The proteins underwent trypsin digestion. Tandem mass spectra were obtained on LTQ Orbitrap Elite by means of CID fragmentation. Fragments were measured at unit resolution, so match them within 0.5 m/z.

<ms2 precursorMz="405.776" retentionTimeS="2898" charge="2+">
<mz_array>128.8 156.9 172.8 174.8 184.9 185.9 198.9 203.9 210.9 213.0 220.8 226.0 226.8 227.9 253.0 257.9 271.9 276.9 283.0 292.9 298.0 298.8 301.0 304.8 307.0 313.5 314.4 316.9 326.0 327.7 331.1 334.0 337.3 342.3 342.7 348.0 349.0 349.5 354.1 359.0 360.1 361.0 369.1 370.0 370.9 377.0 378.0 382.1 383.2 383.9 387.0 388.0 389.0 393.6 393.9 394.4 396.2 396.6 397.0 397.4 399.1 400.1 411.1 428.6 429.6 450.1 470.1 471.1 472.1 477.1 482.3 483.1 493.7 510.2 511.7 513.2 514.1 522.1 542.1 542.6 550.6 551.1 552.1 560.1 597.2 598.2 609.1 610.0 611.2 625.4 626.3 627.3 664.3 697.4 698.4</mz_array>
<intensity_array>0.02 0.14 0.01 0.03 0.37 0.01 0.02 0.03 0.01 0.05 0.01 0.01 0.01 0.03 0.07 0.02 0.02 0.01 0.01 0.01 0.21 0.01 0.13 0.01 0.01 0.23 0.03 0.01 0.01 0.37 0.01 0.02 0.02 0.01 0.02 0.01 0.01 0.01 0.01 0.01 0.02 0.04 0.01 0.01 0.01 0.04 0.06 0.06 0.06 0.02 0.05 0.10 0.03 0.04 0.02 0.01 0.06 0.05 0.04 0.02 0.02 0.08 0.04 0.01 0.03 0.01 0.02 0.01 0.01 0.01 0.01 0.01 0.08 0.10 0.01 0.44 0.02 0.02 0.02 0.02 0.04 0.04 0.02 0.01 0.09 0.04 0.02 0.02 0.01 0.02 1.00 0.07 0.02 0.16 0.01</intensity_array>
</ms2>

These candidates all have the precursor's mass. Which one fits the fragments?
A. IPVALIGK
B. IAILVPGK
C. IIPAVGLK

(B)

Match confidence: very strong, 99%
Fragment annotation: 203.9: y2 +GK, 301.0: y3 +P, 400.1: y4 +V, 513.2: y5 +L, 626.3: y6 +I, 313.5: y6^2+, 697.4: y7 +A, 184.9: b2 +IA, 298.0: b3 +I, 411.1: b4 +L, 510.2: b5 +V, 382.1: y4-H2O, 156.9: a2, 396.6: parent-H2O^2+, 514.1: y5 isotope, 627.3: y6 isotope, 698.4: y7 isotope